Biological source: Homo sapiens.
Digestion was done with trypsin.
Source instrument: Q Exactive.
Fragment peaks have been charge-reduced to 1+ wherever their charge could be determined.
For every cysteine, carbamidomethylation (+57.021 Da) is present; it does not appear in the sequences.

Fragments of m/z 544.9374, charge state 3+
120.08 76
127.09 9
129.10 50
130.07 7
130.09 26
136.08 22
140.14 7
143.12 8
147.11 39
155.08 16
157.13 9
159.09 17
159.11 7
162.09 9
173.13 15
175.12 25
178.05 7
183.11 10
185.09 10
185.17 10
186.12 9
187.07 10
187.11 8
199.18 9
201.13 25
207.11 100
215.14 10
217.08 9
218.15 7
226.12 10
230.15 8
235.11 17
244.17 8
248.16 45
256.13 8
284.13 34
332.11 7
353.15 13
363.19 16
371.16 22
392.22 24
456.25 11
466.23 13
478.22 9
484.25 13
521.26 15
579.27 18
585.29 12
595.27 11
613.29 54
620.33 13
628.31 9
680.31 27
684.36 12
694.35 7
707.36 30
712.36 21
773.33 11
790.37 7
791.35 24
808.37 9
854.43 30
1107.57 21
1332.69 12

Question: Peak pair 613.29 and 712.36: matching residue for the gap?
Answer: It works out to 99.07, which fits valine (V) (residue mass 99.07).

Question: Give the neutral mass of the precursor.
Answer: Neutral mass: 1631.790 Da; formula: (m/z − 1.00728) × 3.

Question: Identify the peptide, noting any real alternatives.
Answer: PGESLEVIQTTDDTK
How sure: 99%

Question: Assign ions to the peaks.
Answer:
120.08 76 unassigned
127.09 9 a2
129.10 50 y1-H2O
130.07 7 unassigned
130.09 26 y1-NH3
136.08 22 unassigned
140.14 7 unassigned
143.12 8 unassigned
147.11 39 y1
155.08 16 b2
157.13 9 unassigned
159.09 17 unassigned
159.11 7 unassigned
162.09 9 unassigned
173.13 15 unassigned
175.12 25 unassigned
178.05 7 unassigned
183.11 10 unassigned
185.09 10 unassigned
185.17 10 unassigned
186.12 9 unassigned
187.07 10 unassigned
187.11 8 unassigned
199.18 9 unassigned
201.13 25 unassigned
207.11 100 unassigned
215.14 10 unassigned
217.08 9 unassigned
218.15 7 unassigned
226.12 10 unassigned
230.15 8 y2-H2O
235.11 17 unassigned
244.17 8 unassigned
248.16 45 y2
256.13 8 a3
284.13 34 b3
332.11 7 internal-TDD
353.15 13 b4-H2O
363.19 16 y3
371.16 22 b4
392.22 24 unassigned
456.25 11 a5
466.23 13 b5-H2O
478.22 9 y4
484.25 13 b5
521.26 15 unassigned
579.27 18 y5
585.29 12 a6
595.27 11 b6-H2O
613.29 54 b6
620.33 13 unassigned
628.31 9 unassigned
680.31 27 y6
684.36 12 a7
694.35 7 b7-H2O
707.36 30 unassigned
712.36 21 b7
773.33 11 unassigned
790.37 7 y7-H2O
791.35 24 y7-NH3
808.37 9 y7
854.43 30 unassigned
1107.57 21 unassigned
1332.69 12 unassigned

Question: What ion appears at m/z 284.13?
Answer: The m/z 284.13 peak is b3, meaning the first 3 residues (PGE), charge 1+.